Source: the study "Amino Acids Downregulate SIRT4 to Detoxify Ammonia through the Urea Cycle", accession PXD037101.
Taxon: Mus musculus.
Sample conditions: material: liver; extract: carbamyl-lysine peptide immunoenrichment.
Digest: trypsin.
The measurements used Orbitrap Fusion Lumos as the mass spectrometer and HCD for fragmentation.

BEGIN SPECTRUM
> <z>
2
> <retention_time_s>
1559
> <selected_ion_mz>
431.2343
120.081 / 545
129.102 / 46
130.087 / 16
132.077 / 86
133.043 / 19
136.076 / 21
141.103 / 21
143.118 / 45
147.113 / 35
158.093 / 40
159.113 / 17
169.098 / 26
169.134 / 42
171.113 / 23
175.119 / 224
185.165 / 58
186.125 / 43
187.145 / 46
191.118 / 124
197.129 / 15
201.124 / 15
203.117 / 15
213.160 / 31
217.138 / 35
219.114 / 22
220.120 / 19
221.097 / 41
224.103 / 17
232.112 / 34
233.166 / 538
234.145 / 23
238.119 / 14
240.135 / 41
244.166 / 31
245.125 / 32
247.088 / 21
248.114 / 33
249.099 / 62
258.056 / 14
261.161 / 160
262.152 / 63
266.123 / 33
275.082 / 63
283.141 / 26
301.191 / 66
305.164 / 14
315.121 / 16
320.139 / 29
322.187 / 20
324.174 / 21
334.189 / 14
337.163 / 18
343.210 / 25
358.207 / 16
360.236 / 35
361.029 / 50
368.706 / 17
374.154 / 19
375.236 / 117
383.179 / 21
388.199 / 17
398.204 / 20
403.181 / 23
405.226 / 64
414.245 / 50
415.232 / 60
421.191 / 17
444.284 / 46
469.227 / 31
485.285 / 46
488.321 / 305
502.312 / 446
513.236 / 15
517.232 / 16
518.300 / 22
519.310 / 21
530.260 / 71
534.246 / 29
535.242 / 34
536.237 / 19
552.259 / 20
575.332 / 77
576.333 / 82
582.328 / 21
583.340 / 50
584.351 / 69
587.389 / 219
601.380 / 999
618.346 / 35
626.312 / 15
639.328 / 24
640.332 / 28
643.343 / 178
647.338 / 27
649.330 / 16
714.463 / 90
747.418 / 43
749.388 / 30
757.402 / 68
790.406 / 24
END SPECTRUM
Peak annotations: 133.043 -> immonium C(cam), 158.093 -> y1-17, 175.119 -> y1, 245.125 -> y2-17, 247.088 -> a2, 258.056 -> b2-17, 262.152 -> y2, 275.082 -> b2, 358.207 -> y3-17, 374.154 -> b3, 375.236 -> y3, 469.227 -> b4-18, 488.321 -> y4, 587.389 -> y5, 747.418 -> y6
Assignment: NC[Carbamidomethyl]VLLSR (0.99)
Molecular formula: C35H64N12O11S; Theoretical neutral mass: 860.4538 Da; Precursor mass error: +0.3 ppm; Matched intensity: 18%; Backbone bonds with an ion: 6 of 6; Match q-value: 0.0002; From protein: SEC24 homolog D, COPII coat complex component (Sec24d, Q6NXL1); Position in protein: 852-858; Measured neutral mass: 860.454 Da